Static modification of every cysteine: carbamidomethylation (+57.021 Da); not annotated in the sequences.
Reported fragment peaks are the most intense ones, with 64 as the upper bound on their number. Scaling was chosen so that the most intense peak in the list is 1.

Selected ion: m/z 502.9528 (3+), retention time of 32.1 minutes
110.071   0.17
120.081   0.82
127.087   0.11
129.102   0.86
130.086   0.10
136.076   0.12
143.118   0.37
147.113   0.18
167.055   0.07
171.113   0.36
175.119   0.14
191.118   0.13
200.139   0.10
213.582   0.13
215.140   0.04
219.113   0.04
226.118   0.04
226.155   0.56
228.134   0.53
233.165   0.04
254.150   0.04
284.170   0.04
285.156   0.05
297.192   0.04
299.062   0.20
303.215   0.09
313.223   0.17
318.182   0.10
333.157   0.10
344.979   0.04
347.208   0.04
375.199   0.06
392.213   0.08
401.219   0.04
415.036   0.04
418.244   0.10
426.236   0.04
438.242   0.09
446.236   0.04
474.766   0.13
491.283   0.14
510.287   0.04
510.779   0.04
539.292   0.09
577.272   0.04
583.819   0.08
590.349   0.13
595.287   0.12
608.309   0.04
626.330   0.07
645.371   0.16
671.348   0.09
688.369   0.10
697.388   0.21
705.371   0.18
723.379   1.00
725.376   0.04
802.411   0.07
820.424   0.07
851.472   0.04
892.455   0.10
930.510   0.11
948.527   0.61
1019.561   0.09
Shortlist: {"LGGIFAPKPSTGPHK": "very strong, 99%"}
Elemental formula: C70H111N19O18
Calculated monoisotopic mass: 1505.8354 Da
Precursor error: +0.7 ppm
Bonds covered: 14 of 14
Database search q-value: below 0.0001
Fragment ions:
110.071   0.17 = Imm-H
120.081   0.82 = Imm-F
127.087   0.11 = ?
129.102   0.86 = y1-H2O
130.086   0.10 = y1-NH3
136.076   0.12 = ?
143.118   0.37 = a2
147.113   0.18 = y1
167.055   0.07 = ?
171.113   0.36 = b2
175.119   0.14 = ?
191.118   0.13 = y3++
200.139   0.10 = a3
213.582   0.13 = ?
215.140   0.04 = ?
219.113   0.04 = FA internal
226.118   0.04 = ?
226.155   0.56 = PK internal
228.134   0.53 = b3
233.165   0.04 = ?
254.150   0.04 = ?
284.170   0.04 = y2
285.156   0.05 = ?
297.192   0.04 = APK internal
299.062   0.20 = ?
303.215   0.09 = ?
313.223   0.17 = ?
318.182   0.10 = GIF internal
333.157   0.10 = ?
344.979   0.04 = ?
347.208   0.04 = ?
375.199   0.06 = ?
392.213   0.08 = ?
401.219   0.04 = ?
415.036   0.04 = ?
418.244   0.10 = ?
426.236   0.04 = y8++
438.242   0.09 = y4
446.236   0.04 = ?
474.766   0.13 = y9++
491.283   0.14 = ?
510.287   0.04 = y10++
510.779   0.04 = ?
539.292   0.09 = y5
577.272   0.04 = PSTGPH internal
583.819   0.08 = y11++
590.349   0.13 = ?
595.287   0.12 = ?
608.309   0.04 = y6-H2O
626.330   0.07 = y6
645.371   0.16 = ?
671.348   0.09 = ?
688.369   0.10 = y14-H2O++
697.388   0.21 = y14++
705.371   0.18 = y7-H2O
723.379   1.00 = y7
725.376   0.04 = ?
802.411   0.07 = ?
820.424   0.07 = ?
851.472   0.04 = y8
892.455   0.10 = ?
930.510   0.11 = y9-H2O
948.527   0.61 = y9
1019.561   0.09 = y10

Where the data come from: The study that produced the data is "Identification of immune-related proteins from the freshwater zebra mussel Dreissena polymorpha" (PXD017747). Organism: Dreissena polymorpha. The digesting enzyme was trypsin. The mass spectrometer was Q Exactive HF.